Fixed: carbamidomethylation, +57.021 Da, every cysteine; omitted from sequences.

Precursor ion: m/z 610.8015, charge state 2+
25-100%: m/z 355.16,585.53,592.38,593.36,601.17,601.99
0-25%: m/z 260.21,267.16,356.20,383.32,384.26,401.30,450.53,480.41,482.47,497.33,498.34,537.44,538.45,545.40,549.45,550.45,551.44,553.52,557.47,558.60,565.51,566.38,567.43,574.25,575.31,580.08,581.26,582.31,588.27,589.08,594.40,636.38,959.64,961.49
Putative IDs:
- NFQM(ox)VPLDP(ox)K - tentative
Precursor neutral mass: 1219.588 Da
Peak assignments: 260.21 [y2]; 480.41 [y8^2]; 537.44 [b4]; 585.53 [y5]; 636.38 [b5]; 959.64 [y8]; 961.49 [b8]

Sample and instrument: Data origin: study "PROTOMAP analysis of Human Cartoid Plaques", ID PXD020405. Material from Homo sapiens was analysed. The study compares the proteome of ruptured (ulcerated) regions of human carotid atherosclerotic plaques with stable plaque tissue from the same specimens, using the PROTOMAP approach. Conditions of this sample: material: carotid atherosclerotic plaque tissue; clinical group: carotid atherosclerosis; method: SDS-PAGE in-gel tryptic digest, label-free LC-MS/MS; fraction: gel band 3. Protease used: trypsin. The data were collected using CID fragmentation. The fragment scans are low resolution (about ±0.5 m/z).